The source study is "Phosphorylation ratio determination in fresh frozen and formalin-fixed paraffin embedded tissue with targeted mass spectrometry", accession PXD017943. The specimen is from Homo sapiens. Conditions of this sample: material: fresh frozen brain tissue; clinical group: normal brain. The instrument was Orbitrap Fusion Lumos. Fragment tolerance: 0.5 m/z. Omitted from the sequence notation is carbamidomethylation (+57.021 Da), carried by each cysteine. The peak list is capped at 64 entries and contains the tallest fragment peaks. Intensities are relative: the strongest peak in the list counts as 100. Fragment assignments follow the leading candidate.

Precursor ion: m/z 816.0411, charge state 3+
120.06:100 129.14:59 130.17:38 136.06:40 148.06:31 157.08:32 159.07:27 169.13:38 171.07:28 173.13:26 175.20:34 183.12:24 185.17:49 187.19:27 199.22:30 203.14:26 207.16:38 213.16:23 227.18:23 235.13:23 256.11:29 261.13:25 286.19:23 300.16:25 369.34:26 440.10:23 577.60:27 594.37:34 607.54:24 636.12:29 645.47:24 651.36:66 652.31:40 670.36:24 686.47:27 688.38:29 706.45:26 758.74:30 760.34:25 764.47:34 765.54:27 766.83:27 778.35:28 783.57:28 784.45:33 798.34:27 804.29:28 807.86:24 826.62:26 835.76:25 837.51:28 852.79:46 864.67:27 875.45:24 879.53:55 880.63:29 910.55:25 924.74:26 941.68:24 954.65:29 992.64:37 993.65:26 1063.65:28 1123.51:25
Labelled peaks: 175.20: y1, 594.37: y5, 651.36: y6, 764.47: y7, 879.53: y8, 992.64: y9, 1063.65: y10, 837.51: b7, 1123.51: b10, 636.12: b11^2, 784.45: b14^2, 157.08: y1-H2O, 169.13: b3-H3PO4^2, 910.55: b9-H3PO4, 129.14: a1, 783.57: precursor-H3PO4^3, 120.06: imm F, 880.63: y8 isotope, 993.65: y9 isotope
Possible peptides:
1. RT(+79.97)PDGTENGDFLALDLGGTNFR (80%)
2. RTPDGT(+79.97)ENGDFLALDLGGTNFR (15%)
Protein: Hexokinase-1 (HK1, P19367)